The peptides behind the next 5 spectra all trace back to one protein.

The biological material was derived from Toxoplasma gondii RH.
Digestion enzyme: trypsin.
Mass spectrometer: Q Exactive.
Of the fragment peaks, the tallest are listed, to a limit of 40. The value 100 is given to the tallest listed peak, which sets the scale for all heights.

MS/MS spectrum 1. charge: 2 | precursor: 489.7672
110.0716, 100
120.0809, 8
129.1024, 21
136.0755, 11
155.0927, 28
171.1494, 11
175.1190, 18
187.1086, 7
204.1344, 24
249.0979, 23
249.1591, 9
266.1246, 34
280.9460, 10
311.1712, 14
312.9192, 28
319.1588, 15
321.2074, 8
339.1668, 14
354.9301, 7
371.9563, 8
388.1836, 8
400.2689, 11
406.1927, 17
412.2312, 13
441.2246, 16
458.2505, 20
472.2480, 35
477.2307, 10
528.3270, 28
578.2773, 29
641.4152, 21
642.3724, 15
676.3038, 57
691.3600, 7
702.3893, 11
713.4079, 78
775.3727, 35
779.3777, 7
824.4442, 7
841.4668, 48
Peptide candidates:
1. HQAALPWR: 0.99
Peak identities:
110.0716, 100 (imm H)
120.0809, 8 (unknown)
129.1024, 21 (unknown)
136.0755, 11 (unknown)
155.0927, 28 (unknown)
171.1494, 11 (unknown)
175.1190, 18 (y1)
187.1086, 7 (unknown)
204.1344, 24 (unknown)
249.0979, 23 (b2-NH3)
249.1591, 9 (unknown)
266.1246, 34 (b2)
280.9460, 10 (unknown)
311.1712, 14 (unknown)
312.9192, 28 (unknown)
319.1588, 15 (unknown)
321.2074, 8 (unknown)
339.1668, 14 (unknown)
354.9301, 7 (unknown)
371.9563, 8 (unknown)
388.1836, 8 (unknown)
400.2689, 11 (unknown)
406.1927, 17 (unknown)
412.2312, 13 (unknown)
441.2246, 16 (y3-NH3)
458.2505, 20 (y3)
472.2480, 35 (unknown)
477.2307, 10 (unknown)
528.3270, 28 (unknown)
578.2773, 29 (unknown)
641.4152, 21 (unknown)
642.3724, 15 (y5)
676.3038, 57 (unknown)
691.3600, 7 (unknown)
702.3893, 11 (unknown)
713.4079, 78 (y6)
775.3727, 35 (unknown)
779.3777, 7 (unknown)
824.4442, 7 (y7-NH3)
841.4668, 48 (y7)

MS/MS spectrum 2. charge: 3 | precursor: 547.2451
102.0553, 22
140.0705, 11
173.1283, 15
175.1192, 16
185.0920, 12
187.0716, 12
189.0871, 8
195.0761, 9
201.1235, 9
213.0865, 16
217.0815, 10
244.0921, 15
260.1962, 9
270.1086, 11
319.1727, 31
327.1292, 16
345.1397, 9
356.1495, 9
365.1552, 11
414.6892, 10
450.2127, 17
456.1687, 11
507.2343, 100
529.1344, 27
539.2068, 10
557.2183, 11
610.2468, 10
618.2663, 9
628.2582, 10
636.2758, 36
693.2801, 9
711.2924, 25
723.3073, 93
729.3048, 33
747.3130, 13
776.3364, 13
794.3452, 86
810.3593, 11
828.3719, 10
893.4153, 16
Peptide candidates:
1. ETGGETATVASEGMGSR: 0.99
Peak identities:
102.0553, 22 (a1)
140.0705, 11 (unknown)
173.1283, 15 (internal TV-CO)
175.1192, 16 (y1)
185.0920, 12 (unknown)
187.0716, 12 (internal GE)
189.0871, 8 (internal SE-CO)
195.0761, 9 (unknown)
201.1235, 9 (internal TV)
213.0865, 16 (b2-H2O)
217.0815, 10 (internal SE)
244.0921, 15 (internal GGE)
260.1962, 9 (unknown)
270.1086, 11 (b3-H2O)
319.1727, 31 (y3)
327.1292, 16 (b4-H2O)
345.1397, 9 (b4)
356.1495, 9 (unknown)
365.1552, 11 (unknown)
414.6892, 10 (unknown)
450.2127, 17 (y4)
456.1687, 11 (b5-H2O)
507.2343, 100 (y5)
529.1344, 27 (unknown)
539.2068, 10 (unknown)
557.2183, 11 (b6-H2O)
610.2468, 10 (unknown)
618.2663, 9 (y6-H2O)
628.2582, 10 (b7-H2O)
636.2758, 36 (y6)
693.2801, 9 (unknown)
711.2924, 25 (unknown)
723.3073, 93 (y7)
729.3048, 33 (b8-H2O)
747.3130, 13 (b8)
776.3364, 13 (y8-H2O)
794.3452, 86 (y8)
810.3593, 11 (unknown)
828.3719, 10 (b9-H2O)
893.4153, 16 (y9)

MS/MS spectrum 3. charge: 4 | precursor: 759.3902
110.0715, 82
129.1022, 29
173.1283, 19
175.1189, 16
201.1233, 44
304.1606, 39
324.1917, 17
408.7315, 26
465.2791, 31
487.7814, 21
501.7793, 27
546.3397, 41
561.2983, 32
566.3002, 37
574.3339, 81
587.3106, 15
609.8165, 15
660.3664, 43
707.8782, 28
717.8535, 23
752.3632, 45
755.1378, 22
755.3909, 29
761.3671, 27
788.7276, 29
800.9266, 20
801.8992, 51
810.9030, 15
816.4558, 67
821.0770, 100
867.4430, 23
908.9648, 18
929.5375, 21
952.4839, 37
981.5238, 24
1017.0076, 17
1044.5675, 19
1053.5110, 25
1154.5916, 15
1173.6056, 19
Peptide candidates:
1. (pyro)-QLVLHPPPHESSESVLQEDLGVVKEER: 0.99
Peak identities:
110.0715, 82 (imm H)
129.1022, 29 (unknown)
173.1283, 19 (unknown)
175.1189, 16 (y1)
201.1233, 44 (unknown)
304.1606, 39 (y2)
324.1917, 17 (b3)
408.7315, 26 (y7^2)
465.2791, 31 (unknown)
487.7814, 21 (unknown)
501.7793, 27 (b9^2)
546.3397, 41 (a5)
561.2983, 32 (y4)
566.3002, 37 (b10^2)
574.3339, 81 (b5)
587.3106, 15 (y10^2)
609.8165, 15 (b11^2)
660.3664, 43 (y5)
707.8782, 28 (y12^2)
717.8535, 23 (b13^2)
752.3632, 45 (b14-H2O^2)
755.1378, 22 (parent-NH3^4)
755.3909, 29 (parent-NH3^4+i)
761.3671, 27 (b14^2)
788.7276, 29 (y21^3)
800.9266, 20 (y14^2)
801.8992, 51 (b15-H2O^2)
810.9030, 15 (b15^2)
816.4558, 67 (y7)
821.0770, 100 (y22^3)
867.4430, 23 (b16^2)
908.9648, 18 (y16^2)
929.5375, 21 (y8)
952.4839, 37 (y17^2)
981.5238, 24 (unknown)
1017.0076, 17 (y18^2)
1044.5675, 19 (y9)
1053.5110, 25 (b19^2)
1154.5916, 15 (unknown)
1173.6056, 19 (y10)

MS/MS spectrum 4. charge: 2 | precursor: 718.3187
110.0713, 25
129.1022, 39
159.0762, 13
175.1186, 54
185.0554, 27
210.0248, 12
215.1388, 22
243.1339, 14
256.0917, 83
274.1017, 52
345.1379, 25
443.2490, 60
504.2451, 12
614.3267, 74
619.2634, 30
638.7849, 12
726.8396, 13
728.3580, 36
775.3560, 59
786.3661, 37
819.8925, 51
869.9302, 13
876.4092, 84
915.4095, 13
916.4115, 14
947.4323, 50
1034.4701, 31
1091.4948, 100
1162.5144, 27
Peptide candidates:
1. DSAAGSATGVDEAER: 0.99
Peak identities:
110.0713, 25 (unknown)
129.1022, 39 (unknown)
159.0762, 13 (internal SA)
175.1186, 54 (y1)
185.0554, 27 (b2-H2O)
210.0248, 12 (unknown)
215.1388, 22 (unknown)
243.1339, 14 (unknown)
256.0917, 83 (b3-H2O)
274.1017, 52 (b3)
345.1379, 25 (b4)
443.2490, 60 (unknown)
504.2451, 12 (y4)
614.3267, 74 (unknown)
619.2634, 30 (y5)
638.7849, 12 (unknown)
726.8396, 13 (unknown)
728.3580, 36 (unknown)
775.3560, 59 (y7)
786.3661, 37 (unknown)
819.8925, 51 (unknown)
869.9302, 13 (unknown)
876.4092, 84 (y8)
915.4095, 13 (unknown)
916.4115, 14 (unknown)
947.4323, 50 (y9)
1034.4701, 31 (y10)
1091.4948, 100 (y11)
1162.5144, 27 (y12)

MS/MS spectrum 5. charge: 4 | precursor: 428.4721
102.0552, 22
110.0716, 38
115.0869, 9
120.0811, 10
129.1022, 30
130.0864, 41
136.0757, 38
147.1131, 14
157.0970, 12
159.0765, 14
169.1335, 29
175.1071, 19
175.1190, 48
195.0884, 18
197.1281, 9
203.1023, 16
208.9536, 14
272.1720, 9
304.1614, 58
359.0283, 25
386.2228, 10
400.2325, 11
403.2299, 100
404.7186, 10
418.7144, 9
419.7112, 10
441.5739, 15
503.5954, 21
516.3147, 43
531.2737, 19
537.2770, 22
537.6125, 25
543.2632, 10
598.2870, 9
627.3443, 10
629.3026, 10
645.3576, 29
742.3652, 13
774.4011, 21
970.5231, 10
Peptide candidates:
1. TTGEHSKPVEELVER: 0.99
Peak identities:
102.0552, 22 (imm E)
110.0716, 38 (imm H)
115.0869, 9 (unknown)
120.0811, 10 (unknown)
129.1022, 30 (unknown)
130.0864, 41 (unknown)
136.0757, 38 (unknown)
147.1131, 14 (unknown)
157.0970, 12 (unknown)
159.0765, 14 (internal TG)
169.1335, 29 (internal PV-CO)
175.1071, 19 (a2)
175.1190, 48 (y1)
195.0884, 18 (unknown)
197.1281, 9 (internal PV)
203.1023, 16 (b2)
208.9536, 14 (unknown)
272.1720, 9 (unknown)
304.1614, 58 (y2)
359.0283, 25 (unknown)
386.2228, 10 (unknown)
400.2325, 11 (unknown)
403.2299, 100 (y3)
404.7186, 10 (unknown)
418.7144, 9 (unknown)
419.7112, 10 (b8^2)
441.5739, 15 (y11^3)
503.5954, 21 (y13^3)
516.3147, 43 (y4)
531.2737, 19 (unknown)
537.2770, 22 (y14^3)
537.6125, 25 (y14^3+i)
543.2632, 10 (unknown)
598.2870, 9 (b11^2)
627.3443, 10 (y5-H2O)
629.3026, 10 (unknown)
645.3576, 29 (y5)
742.3652, 13 (unknown)
774.4011, 21 (y6)
970.5231, 10 (y8)

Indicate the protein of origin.
Putative transmembrane protein (BN1205_095330, B6K8J1).